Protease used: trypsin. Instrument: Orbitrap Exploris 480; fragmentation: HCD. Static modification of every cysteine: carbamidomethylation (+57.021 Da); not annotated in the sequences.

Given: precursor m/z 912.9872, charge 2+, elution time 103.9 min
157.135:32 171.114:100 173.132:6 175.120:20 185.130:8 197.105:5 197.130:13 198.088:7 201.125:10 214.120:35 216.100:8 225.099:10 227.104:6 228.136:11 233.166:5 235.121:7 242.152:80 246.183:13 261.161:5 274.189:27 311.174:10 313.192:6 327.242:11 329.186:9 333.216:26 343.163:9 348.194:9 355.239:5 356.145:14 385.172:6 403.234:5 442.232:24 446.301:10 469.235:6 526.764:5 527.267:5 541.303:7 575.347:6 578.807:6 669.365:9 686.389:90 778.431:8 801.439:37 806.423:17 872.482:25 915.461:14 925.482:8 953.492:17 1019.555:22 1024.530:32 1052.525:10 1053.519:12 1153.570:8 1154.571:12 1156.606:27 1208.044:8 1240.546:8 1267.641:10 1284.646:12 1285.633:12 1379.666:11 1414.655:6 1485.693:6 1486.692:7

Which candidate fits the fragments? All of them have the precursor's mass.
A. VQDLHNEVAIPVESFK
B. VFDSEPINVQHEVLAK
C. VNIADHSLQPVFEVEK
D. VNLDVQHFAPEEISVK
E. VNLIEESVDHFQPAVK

The answer is D, VNLDVQHFAPEEISVK. Matching b and y ions: 2 for A, 0 for B, 2 for C, 17 for D and 3 for E.

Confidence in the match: high
Explained peaks: {"246.183": "y2", "333.216": "y3", "446.301": "y4", "575.347": "y5", "801.439": "y7", "872.482": "y8", "1019.555": "y9", "1156.606": "y10", "578.807": "y10 2+", "214.120": "b2", "442.232": "b4", "541.303": "b5", "669.365": "b6", "806.423": "b7", "953.492": "b8", "1024.530": "b9", "1379.666": "b12", "1267.641": "y11-NH3", "778.431": "a7", "343.163": "internal NLD", "356.145": "internal PEE", "469.235": "internal PEEI"}